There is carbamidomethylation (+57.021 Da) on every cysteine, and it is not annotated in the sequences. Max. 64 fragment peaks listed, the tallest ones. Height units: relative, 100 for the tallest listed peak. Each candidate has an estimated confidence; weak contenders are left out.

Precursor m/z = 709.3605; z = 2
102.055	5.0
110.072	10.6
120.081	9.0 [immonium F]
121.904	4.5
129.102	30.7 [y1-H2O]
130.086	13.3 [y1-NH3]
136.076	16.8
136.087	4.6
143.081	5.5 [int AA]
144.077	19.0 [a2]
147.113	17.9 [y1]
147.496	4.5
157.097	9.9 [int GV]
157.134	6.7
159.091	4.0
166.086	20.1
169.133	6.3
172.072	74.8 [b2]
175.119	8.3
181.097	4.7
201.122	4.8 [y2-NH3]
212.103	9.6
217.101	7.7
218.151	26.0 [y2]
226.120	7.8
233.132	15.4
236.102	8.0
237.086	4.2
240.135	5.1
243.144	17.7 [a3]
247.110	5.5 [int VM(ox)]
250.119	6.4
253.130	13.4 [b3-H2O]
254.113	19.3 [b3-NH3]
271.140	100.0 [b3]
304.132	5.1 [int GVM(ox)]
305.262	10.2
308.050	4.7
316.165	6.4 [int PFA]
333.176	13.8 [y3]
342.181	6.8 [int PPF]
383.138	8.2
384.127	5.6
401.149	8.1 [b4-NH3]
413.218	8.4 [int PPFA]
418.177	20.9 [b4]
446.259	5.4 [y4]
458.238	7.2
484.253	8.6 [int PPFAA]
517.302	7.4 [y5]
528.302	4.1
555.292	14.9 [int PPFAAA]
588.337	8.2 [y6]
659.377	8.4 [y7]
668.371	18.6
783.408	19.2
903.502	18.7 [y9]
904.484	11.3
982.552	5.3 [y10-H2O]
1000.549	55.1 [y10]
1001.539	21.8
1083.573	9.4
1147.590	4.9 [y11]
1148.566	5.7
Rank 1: NGVM(ox)PPFAAAIDAK (confidence 0.99)
PTMs: oxidation on M4
Monoisotopic mass: 1416.7071 Da
Precursor mass error: -0.5 ppm
Cleavages seen: 11 of 13
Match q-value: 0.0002
Protein: Cbb3-type cytochrome c oxidase subunit (ccoP, Q0K9A9)
Position in protein: 183-196
Stretches of unproven order: N1-G2, P6-F7

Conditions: The analysed material came from Cupriavidus necator H16. The sample: strain: Re2058/pCB113 (derived from H16); material: promoter pull-down eluate from crude protein extract; medium: mineral salts medium with canola oil and urea; treatment: promoter DNA pull-down. Peptides were generated by digestion with trypsin. Instrument used: Q Exactive HF. Peaks come from MaxQuant's processed lists, in which most multiply charged fragments are given as 1+.